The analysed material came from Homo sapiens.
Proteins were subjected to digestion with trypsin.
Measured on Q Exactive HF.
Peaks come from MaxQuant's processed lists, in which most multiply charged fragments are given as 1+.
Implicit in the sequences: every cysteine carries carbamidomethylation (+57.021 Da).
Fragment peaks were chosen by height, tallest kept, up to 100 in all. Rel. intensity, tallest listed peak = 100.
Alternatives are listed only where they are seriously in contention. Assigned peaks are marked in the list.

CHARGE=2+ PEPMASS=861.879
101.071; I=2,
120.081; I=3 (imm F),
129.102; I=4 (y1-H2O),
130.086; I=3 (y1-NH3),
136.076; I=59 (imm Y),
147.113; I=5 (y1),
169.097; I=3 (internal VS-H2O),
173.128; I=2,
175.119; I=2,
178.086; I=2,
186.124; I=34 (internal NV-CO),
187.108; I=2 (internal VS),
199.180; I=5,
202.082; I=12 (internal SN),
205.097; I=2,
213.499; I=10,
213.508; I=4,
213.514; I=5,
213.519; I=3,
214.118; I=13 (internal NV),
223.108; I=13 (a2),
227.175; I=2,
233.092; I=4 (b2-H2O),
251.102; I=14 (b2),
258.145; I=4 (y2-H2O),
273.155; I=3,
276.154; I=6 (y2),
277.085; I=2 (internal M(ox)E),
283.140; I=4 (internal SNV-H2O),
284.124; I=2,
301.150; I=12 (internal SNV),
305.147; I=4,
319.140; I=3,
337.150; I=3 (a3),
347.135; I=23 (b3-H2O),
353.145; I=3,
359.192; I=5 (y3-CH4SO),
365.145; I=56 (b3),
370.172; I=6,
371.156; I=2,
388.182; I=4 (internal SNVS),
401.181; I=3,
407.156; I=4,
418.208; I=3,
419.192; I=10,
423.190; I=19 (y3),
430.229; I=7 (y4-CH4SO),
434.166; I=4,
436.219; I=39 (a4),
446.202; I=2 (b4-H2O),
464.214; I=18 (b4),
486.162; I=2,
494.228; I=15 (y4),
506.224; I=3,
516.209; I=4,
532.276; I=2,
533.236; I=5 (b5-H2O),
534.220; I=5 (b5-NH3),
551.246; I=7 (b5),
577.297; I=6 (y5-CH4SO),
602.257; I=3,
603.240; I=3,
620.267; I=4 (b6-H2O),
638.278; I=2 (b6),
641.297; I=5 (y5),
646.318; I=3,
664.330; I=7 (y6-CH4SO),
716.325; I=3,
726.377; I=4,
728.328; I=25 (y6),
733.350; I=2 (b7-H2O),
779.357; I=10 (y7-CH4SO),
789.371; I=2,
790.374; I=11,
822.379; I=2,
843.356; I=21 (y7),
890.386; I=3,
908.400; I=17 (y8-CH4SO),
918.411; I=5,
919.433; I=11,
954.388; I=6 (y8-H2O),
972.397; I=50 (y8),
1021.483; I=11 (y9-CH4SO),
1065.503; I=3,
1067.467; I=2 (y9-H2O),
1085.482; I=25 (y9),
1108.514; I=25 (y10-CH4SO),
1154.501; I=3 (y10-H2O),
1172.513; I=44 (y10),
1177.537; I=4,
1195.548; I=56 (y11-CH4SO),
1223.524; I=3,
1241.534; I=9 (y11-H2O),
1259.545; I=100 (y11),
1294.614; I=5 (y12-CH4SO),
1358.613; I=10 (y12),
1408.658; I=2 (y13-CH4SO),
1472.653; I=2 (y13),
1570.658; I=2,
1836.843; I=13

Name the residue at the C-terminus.
K, that is, lysine.

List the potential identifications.
- YSNVSSIEDSFAM(ox)EK (99%)